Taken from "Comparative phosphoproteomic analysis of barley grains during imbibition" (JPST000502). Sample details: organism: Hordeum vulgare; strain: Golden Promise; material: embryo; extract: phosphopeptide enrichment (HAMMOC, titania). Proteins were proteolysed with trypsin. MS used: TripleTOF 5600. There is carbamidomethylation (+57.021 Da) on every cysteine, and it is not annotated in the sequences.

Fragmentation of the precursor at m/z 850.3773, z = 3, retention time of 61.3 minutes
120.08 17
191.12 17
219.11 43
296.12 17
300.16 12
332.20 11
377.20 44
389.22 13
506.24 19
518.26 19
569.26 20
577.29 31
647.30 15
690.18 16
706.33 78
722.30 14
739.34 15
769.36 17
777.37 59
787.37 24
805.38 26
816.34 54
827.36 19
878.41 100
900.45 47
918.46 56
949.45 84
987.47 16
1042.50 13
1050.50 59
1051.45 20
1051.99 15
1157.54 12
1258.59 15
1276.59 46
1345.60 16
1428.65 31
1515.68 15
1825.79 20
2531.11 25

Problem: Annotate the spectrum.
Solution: 191.12 a2 | 219.11 b2 | 300.16 int(LGE) | 332.20 b3 | 377.20 y3 | 389.22 b4 | 506.24 y4 | 518.26 b5 | 577.29 y5 | 647.30 b6 | 706.33 y6 | 722.30 y13++ | 777.37 y7 | 787.37 b8-H2O | 805.38 b8 | 816.34 y15++ | 878.41 y8 | 900.45 b9-H2O | 918.46 b9 | 949.45 y9 | 987.47 b10-H2O | 1050.50 y10 | 1258.59 y12-H2O | 1276.59 y12 | 1345.60 y13-H3PO4 | 1825.79 b18-H2O

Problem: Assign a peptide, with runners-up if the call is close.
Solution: AFLGEEGTISTS(ph)PETATAEAETEK
Certainty: 98%

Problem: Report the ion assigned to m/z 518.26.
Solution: The peak at m/z 518.26 comes from b5, that is, the first 5 residues (AFLGE), charge 1+.

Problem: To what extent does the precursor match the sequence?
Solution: From the calculated m/z, 850.3775, an error of -0.2 ppm follows.

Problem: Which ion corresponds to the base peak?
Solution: Peak at m/z 878.41, assigned y8: the last 8 residues (TAEAETEK), charge 1+.

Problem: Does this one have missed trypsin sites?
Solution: Zero missed sites.